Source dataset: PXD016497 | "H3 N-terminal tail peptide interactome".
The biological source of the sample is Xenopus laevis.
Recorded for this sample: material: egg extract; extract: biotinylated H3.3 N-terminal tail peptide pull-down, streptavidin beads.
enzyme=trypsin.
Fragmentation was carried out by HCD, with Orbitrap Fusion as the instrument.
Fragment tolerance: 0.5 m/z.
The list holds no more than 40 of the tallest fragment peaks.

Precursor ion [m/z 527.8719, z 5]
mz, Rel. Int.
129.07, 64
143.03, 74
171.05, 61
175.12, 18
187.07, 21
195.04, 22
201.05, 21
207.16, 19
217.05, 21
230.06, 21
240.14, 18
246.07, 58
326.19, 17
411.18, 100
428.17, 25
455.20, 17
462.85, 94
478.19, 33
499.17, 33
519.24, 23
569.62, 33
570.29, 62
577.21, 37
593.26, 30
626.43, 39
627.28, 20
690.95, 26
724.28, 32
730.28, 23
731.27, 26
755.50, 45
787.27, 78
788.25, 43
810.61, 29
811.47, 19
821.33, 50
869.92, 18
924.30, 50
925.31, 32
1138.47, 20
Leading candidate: VAAGEKIPMTQEEITLHGHAFEAR
Match confidence: secure
Mods: none | Monoisotopic mass: 2634.3224 Da | Precursor mass error: +0.3 ppm | Share of listed intensity explained: 55% | Precursor neutral mass: 2634.323 Da | Order not shown by the fragments: V1-A2, A3-E5, K6-M9, T10-Q11, A20-E22
Assigned peaks: 143.03: a2+; 171.05: b2+; 175.12: y1+; 246.07: y2+; 428.17: b5+; 462.85: y8++; 519.24: y9++; 593.26: y5+; 626.43: y11++; 690.95: y12++; 730.28: y6+; 755.50: y13++; 787.27: y7+; 788.25: y7+ 13C; 821.33: b23+++; 869.92: y15++; 924.30: y8+; 925.31: y8+ 13C; 1138.47: y10+